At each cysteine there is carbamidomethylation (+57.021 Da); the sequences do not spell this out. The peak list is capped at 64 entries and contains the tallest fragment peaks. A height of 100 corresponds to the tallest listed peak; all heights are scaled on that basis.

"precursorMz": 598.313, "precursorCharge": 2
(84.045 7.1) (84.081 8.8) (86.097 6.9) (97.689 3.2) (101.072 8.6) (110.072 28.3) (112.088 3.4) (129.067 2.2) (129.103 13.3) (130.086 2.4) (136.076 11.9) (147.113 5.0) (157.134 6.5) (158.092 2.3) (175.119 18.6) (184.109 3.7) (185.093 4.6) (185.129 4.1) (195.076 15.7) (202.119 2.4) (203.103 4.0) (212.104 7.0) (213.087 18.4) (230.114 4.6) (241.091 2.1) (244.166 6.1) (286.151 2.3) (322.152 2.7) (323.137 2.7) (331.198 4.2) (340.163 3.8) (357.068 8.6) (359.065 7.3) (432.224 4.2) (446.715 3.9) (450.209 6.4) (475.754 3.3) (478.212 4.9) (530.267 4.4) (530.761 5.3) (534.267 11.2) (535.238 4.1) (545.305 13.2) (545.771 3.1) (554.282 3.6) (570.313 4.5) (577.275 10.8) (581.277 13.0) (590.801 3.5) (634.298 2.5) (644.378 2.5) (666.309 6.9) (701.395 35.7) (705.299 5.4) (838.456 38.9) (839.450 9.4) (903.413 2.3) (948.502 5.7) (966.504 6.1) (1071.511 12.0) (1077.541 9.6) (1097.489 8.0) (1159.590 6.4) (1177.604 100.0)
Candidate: QTQHGVIQER [65%] or QTQHGVLQER [35%]
Annotated peaks, assuming the first:
* 175.119 = y1+
* 432.224 = y3+
* 545.305 = y4+
* 644.378 = y5+
* 701.395 = y6+
* 838.456 = y7+
* 966.504 = y8+
* 230.114 = b2+
* 158.092 = y1-NH3+
* 286.151 = y2-H2O+
* 948.502 = y8-H2O+
* 212.104 = b2-H2O+
* 213.087 = b2-NH3+
* 340.163 = b3-H2O+
* 634.298 = b6-NH3+
* 101.072 = a1+
* 202.119 = a2+
* 84.045 = imm(E-H2O)
* 86.097 = imm(L/I)
* 110.072 = imm(H)
* 112.088 = imm(R-NH3)

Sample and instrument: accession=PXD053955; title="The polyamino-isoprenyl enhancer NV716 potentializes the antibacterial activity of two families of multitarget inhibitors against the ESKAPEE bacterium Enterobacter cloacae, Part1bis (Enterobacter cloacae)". Sample organism: Enterobacter cloacae. Experimental condition: strain: ATCC 23355; material: cell lysate; extract: streptavidin enrichment of click-labelled proteins. Proteins were digested with trypsin. The spectra were recorded on Q Exactive Plus. Processing: isotope clusters collapsed and converted to charge 1; other peaks left as measured.